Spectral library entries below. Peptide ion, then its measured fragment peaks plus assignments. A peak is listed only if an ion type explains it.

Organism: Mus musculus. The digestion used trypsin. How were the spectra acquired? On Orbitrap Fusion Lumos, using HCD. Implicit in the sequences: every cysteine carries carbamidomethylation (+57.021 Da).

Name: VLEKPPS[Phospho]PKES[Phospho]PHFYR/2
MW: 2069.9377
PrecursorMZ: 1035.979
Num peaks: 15
175.12 29 y1
185.16 42 a2
213.16 53 b2
342.20 23 b3
567.35 22 b5
719.36 100 y5
733.43 21 b7-H3PO4
752.34 56 y12-H3PO4^2
752.85 65 y12-H3PO4^2+i
788.38 24 y6-H3PO4
917.42 22 y7-H3PO4
986.99 35 precursor-H3PO4^2
1142.57 54 y9-H3PO4
1503.69 18 y12-H3PO4
1504.69 18 y12-H3PO4+i
Estimated confidence: high

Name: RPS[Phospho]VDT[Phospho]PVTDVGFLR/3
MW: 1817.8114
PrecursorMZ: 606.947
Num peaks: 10
175.12 46 y1
254.16 47 b2
408.18 21 b7-H3PO4^2
492.29 52 y4
591.36 69 y5
635.25 15 b5
706.39 55 y6
718.30 70 b6-H3PO4
807.44 100 y7
906.50 14 y8
Estimated confidence: high